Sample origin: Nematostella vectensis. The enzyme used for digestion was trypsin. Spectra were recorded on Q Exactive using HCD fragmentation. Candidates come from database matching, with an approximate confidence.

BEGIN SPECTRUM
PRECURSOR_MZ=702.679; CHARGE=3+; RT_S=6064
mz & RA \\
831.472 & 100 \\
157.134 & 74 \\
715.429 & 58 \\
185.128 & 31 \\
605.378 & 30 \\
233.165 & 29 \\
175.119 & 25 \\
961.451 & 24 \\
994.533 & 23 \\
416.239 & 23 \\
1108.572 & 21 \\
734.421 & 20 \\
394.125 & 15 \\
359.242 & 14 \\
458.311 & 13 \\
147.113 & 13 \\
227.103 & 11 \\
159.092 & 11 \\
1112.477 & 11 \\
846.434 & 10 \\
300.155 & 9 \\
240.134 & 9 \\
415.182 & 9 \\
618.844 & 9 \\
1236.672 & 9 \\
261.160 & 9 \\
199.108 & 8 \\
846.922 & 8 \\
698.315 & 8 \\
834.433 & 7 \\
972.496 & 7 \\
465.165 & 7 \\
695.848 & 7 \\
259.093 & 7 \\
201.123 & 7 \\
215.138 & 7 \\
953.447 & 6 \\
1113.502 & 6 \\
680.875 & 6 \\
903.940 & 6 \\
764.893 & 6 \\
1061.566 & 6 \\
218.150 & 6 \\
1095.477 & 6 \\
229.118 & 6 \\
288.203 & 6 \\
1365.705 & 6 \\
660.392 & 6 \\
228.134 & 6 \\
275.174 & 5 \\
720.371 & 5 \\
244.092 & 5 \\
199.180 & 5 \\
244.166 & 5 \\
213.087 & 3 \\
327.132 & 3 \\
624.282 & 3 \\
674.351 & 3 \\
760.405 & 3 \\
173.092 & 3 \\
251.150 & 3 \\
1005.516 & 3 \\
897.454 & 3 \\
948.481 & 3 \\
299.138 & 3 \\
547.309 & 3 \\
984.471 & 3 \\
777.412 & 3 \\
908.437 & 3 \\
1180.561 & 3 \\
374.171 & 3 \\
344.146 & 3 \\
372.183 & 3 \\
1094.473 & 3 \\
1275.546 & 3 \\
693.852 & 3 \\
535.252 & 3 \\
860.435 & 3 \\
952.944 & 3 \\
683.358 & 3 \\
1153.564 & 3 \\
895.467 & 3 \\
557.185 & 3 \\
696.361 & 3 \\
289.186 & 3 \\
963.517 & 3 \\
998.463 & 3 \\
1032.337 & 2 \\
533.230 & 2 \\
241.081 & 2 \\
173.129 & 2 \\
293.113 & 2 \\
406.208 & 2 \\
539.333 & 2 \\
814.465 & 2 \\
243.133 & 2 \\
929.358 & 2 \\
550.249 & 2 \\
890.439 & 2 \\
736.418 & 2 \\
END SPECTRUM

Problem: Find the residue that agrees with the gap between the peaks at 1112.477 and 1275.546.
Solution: Difference 163.069, in line with tyrosine (Y) (residue mass 163.063).

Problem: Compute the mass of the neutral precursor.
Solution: 2105.015 Da. Working: subtract the proton mass 1.00728 from the m/z, then multiply by 3.

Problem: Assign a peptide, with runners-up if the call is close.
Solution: ALDDYYEKNYPEFVALR
Posterior probability: 0.99
Not ruled out: none close

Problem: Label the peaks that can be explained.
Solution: 175.12 = y1 | 288.20 = y2 | 359.24 = y3 | 458.31 = y4 | 605.38 = y5 | 734.42 = y6 | 831.47 = y7 | 416.24 = y7^2 | 994.53 = y8 | 1108.57 = y9 | 1236.67 = y10 | 618.84 = y10^2 | 1365.71 = y11 | 683.36 = y11^2 | 764.89 = y12^2 | 846.43 = y13^2 | 903.94 = y14^2 | 961.45 = y15^2 | 185.13 = b2 | 300.16 = b3 | 415.18 = b4 | 1112.48 = b9 | 1275.55 = b10 | 674.35 = y11-18^2 | 952.94 = y15-17^2 | 1094.47 = b9-18 | 157.13 = a2 | 199.11 = PE-28 internal | 201.12 = LD-28 internal | 227.10 = PE internal | 229.12 = LD internal | 293.11 = YE internal | 299.14 = YY-28 internal | 327.13 = YY internal | 344.15 = LDD internal | 374.17 = PEF internal | 394.13 = DDY internal | 406.21 = KNY internal | 535.25 = YEKN internal | 557.19 = DDYY internal

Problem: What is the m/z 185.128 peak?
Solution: Ion: b2. m/z: 185.128. Corresponds to the first 2 residues (AL), charge 1+.

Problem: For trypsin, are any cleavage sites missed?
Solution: Yes, 1: after K8.

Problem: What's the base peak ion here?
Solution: The annotation at m/z 831.472 is y7, which stands for the last 7 residues (PEFVALR), charge 1+.